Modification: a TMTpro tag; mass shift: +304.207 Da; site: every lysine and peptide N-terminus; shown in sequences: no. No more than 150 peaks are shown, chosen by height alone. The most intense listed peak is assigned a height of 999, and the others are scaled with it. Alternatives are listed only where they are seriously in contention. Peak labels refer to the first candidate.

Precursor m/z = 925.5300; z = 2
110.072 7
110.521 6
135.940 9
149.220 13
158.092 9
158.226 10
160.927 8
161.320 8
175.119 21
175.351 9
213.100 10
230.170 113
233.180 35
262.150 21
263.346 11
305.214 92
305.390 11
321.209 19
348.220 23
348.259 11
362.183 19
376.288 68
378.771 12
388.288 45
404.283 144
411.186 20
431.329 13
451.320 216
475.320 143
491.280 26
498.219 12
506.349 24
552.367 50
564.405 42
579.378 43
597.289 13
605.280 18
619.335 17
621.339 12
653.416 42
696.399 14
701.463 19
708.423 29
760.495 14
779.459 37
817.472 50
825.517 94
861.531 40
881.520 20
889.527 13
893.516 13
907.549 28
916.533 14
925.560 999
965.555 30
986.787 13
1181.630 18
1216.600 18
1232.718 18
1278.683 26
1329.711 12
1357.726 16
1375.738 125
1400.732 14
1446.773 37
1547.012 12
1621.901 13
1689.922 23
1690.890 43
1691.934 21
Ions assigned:
m/z 451.320: y1
m/z 579.378: y2
m/z 708.423: y3
m/z 779.459: y4
m/z 965.555: y6
m/z 1181.630: y8
m/z 1278.683: y9
m/z 1375.738: y10
m/z 1446.773: y11
m/z 404.283: b1
m/z 475.320: b2
m/z 1357.726: y10-H2O
m/z 376.288: a1
m/z 916.533: p-H2O²⁺
m/z 411.186: int PPSE
m/z 498.219: int PPSES
m/z 597.289: int PPSESV
m/z 305.214: intact tag
Proposed sequence: VAPPSESVAEQK (0.99)
PTMs: only the fixed ones; Elemental formula: C69[13C]14H138N16[15N]4O26; Protein: Consortin (Cnst, Q8CBC4); Order taken from the database: S5-E6, S7-V8

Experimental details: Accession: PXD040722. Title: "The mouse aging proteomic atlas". Organism of origin: Mus musculus. Sample details: strain: C57BL/6J; genotype: wild type; mixed in run: ages 6, 15, 24 and 30 months. The proteins underwent trypsin digestion. The spectra were recorded on Orbitrap Fusion Lumos.